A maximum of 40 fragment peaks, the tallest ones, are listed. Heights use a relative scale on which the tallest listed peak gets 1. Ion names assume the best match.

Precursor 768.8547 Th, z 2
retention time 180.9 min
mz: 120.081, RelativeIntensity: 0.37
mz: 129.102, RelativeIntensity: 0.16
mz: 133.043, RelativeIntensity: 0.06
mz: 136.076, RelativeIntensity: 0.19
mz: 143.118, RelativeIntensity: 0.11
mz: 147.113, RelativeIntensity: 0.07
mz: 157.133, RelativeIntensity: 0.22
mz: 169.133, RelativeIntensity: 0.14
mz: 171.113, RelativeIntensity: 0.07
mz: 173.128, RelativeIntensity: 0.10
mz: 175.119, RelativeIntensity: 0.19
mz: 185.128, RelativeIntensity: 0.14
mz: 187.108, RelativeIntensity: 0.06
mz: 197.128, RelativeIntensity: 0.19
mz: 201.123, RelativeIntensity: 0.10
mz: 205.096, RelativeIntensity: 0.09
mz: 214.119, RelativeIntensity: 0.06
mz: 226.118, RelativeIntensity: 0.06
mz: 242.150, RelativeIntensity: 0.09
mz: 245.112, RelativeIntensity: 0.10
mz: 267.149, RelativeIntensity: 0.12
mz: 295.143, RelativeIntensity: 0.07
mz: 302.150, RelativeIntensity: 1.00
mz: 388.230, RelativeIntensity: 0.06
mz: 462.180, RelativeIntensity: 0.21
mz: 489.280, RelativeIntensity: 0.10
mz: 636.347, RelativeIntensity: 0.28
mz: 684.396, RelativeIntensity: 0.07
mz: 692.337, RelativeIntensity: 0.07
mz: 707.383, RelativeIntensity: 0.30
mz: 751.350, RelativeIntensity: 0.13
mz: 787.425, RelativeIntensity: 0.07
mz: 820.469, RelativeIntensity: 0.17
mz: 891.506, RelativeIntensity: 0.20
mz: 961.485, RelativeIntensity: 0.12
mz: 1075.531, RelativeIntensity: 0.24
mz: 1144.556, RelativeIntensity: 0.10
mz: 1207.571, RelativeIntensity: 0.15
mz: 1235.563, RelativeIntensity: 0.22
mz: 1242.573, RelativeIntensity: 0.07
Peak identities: 205.096 (y1 +W), 302.150 (y2 +P), 462.180 (y3 +C[Carbamidomethyl]), 1242.573 (y10), 295.143 (b2 +FF), 751.350 (b6), 961.485 (b8 +PL), 1075.531 (b9 +N), 1235.563 (b10 +C[Carbamidomethyl]), 267.149 (a2), 1207.571 (a10), 120.081 (immonium F), 133.043 (immonium C(cam))
Assignment: FFADRNPLNC[Carbamidomethyl]PW (0.99)
Modifications: carbamidomethylation on C10
Molecular formula: C71H97N19O18S
Mass error: -2.0 ppm
Matched intensity: 45%
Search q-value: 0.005

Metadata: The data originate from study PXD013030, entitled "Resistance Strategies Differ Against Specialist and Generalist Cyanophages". Conditions of this sample: organism: Synechococcus; treatment: cyanophage infection. Digestion protease: trypsin. MS instrument: Q Exactive | fragmentation: HCD.